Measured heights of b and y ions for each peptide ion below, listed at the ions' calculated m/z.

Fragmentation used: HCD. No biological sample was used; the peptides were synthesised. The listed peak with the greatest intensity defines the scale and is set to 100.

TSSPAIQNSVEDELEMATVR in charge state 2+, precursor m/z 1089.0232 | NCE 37
```
948.482   100% "y8"
1192.551   79% "y10"
175.119   73% "y1"
1492.695   67% "y13"
1378.652   66% "y12"
1063.509   60% "y9"
577.313   59% "y5"
1620.753   48% "y14"
1291.620   45% "y11"
819.439   43% "y7"
446.272   37% "y4"
706.355   35% "y6"
444.209   32% "b5"
375.235   24% "y3"
1733.837   15% "y15"
274.187   11% "y2"
1804.875   9% "y16"
```

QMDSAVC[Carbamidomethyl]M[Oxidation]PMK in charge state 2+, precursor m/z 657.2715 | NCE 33
```
682.272   100% "y5"
781.341   58% "y6"
1054.437   54% "y9"
147.113   52% "y1"
852.378   36% "y7"
522.241   31% "y4"
939.410   29% "y8"
260.106   12% "b2"
```

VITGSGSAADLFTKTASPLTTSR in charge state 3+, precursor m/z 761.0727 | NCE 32
```
761.415   100% "y7"
1035.029   64% "y21 2+"
213.160   48% "b2"
933.500   44% "y9"
1162.643   28% "y11"
984.505   26% "y20 2+"
674.383   25% "y6"
832.452   23% "y8"
760.901   21% "b16 2+"
1309.711   19% "y12"
955.995   19% "y19 2+"
1061.595   17% "y10"
912.479   16% "y18 2+"
711.901   11% "y13 2+"
175.119   11% "y1"
883.968   9% "y17 2+"
464.246   8% "y4"
840.452   8% "y16 2+"
314.207   7% "b3"
1422.795   7% "y13"
1537.822   6% "y14"
769.415   6% "y14 2+"
804.933   6% "y15 2+"
363.199   6% "y3"
1608.859   5% "y15"
655.359   5% "y12 2+"
262.151   3% "y2"
337.695   3% "y6 2+"
```

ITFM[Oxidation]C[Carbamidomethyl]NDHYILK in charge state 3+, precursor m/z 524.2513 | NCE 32
```
147.113   100% "y1"
187.144   94% "y3 2+"
678.807   77% "y10 2+"
260.197   74% "y2"
1062.504   66% "y8"
605.273   65% "y9 2+"
729.331   59% "y11 2+"
215.139   59% "b2"
536.344   28% "y4"
531.755   27% "y8 2+"
902.473   26% "y7"
673.403   25% "y5"
373.281   20% "y3"
1209.539   16% "y9"
788.430   15% "y6"
1198.466   8% "b9"
599.736   6% "b9 2+"
```

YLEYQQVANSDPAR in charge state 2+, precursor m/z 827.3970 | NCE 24
```
730.348   100% "y7"
957.475   66% "y9"
343.209   55% "y3"
829.416   54% "y8"
406.197   52% "b3"
1085.533   47% "y10"
277.155   47% "b2"
1248.597   46% "y11"
659.311   40% "y6"
1377.639   28% "y12"
924.446   23% "b7"
545.268   18% "y5"
697.319   17% "b5"
825.378   15% "b6"
458.236   14% "y4"
569.261   13% "b4"
689.323   12% "y12 2+"
624.802   10% "y11 2+"
995.483   9% "b8"
1311.585   7% "b11"
745.865   6% "y13 2+"
175.119   5% "y1"
1109.526   4% "b9"
543.270   3% "y10 2+"
1196.558   3% "b10"
```

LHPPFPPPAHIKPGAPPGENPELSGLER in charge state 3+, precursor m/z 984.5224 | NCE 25
```
1351.208   100% "y26 2+"
697.849   93% "y13 2+"
251.150   77% "b2"
1180.621   67% "y23 2+"
810.405   51% "y16 2+"
1619.802   43% "y16"
1302.682   36% "y25 2+"
1394.691   32% "y13"
874.452   23% "y17 2+"
1254.156   18% "y24 2+"
954.520   16% "b9"
900.479   14% "y8"
1297.638   13% "y12"
477.763   13% "b9 2+"
348.203   12% "b3"
666.882   8% "b12 2+"
1132.095   8% "y22 2+"
592.324   7% "b5"
175.119   7% "y1"
1014.521   6% "y9"
761.878   5% "y15 2+"
```

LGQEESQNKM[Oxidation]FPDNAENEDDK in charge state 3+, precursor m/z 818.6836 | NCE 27
```
1146.455   100% "y10"
573.731   81% "y10 2+"
1078.440   42% "y18 2+"
949.397   39% "y16 2+"
934.375   30% "y8"
1170.980   28% "y20 2+"
1293.523   27% "y11"
299.171   26% "b3"
647.265   26% "y11 2+"
262.140   25% "y2"
1013.918   22% "y17 2+"
749.295   18% "y6"
428.214   16% "b4"
917.899   15% "b16 2+"
620.252   15% "y5"
654.798   15% "b11 2+"
581.264   14% "b10 2+"
820.332   14% "y7"
557.257   13% "b5"
784.830   8% "y13 2+"
```

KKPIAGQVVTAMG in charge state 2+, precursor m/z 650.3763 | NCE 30
```
207.080   100% "y2"
547.340   85% "b11 2+"
1093.673   63% "b11"
921.588   50% "b9"
511.821   42% "b10 2+"
612.860   40% "b12 2+"
822.520   36% "b8"
257.197   28% "b2"
411.763   25% "b8 2+"
1022.636   25% "b10"
723.451   21% "b7"
461.298   19% "b9 2+"
586.329   19% "y12 2+"
278.117   16% "y3"
1043.555   15% "y11"
467.334   14% "b4"
379.165   14% "y4"
362.229   6% "b7 2+"
```

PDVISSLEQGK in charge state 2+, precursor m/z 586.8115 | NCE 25
```
748.384   100% "y7"
312.155   94% "b3"
213.087   60% "b2"
861.468   59% "y8"
960.536   33% "y9"
425.239   30% "b4"
661.352   27% "y6"
1075.563   16% "y10"
147.113   14% "y1"
512.271   11% "b5"
461.235   10% "y4"
204.134   9% "y2"
574.320   9% "y5"
332.193   8% "y3"
599.304   4% "b6"
```

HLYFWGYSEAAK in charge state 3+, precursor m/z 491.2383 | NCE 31
```
725.346   100% "y7"
505.262   81% "y5"
251.150   58% "b2"
561.282   55% "b4"
414.214   53% "b3"
668.325   36% "y6"
804.383   32% "b6"
289.187   28% "y3"
218.150   21% "y2"
147.113   15% "y1"
418.230   13% "y4"
911.426   6% "y8"
334.666   6% "y6 2+"
747.361   5% "b5"
374.184   4% "b5 2+"
253.134   2% "y5 2+"
456.217   1% "y8 2+"
```